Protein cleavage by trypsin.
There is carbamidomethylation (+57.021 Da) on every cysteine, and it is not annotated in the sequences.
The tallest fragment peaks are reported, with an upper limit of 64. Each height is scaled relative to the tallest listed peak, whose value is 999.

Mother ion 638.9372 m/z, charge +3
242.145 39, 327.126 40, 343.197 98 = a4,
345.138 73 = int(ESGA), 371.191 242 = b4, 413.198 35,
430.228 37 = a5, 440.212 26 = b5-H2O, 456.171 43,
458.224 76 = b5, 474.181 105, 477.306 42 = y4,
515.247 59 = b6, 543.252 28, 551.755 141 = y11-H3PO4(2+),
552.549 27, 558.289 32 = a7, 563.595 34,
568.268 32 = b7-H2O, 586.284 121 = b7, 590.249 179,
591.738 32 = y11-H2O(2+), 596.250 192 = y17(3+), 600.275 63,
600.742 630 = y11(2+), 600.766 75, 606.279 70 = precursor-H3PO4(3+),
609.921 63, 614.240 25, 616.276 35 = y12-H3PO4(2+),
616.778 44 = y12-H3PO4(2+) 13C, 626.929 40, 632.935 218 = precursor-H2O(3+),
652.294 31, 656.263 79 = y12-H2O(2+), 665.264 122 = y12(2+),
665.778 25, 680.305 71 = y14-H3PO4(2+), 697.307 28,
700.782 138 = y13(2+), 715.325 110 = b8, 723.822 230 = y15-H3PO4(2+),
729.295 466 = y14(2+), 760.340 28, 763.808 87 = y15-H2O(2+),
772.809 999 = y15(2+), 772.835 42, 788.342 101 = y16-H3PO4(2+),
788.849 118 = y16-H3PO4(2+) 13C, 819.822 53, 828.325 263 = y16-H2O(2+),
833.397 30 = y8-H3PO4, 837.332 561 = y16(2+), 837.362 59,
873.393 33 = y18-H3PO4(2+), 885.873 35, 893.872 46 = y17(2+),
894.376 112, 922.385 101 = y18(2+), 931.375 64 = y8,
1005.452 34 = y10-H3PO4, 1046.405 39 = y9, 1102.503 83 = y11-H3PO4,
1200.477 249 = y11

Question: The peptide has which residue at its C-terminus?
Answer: K, lysine.

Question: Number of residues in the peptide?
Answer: The peptide is 19 residues long.

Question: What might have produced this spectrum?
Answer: AGLESGAEPGDGDS(ph)DTTKK
Match confidence: 95%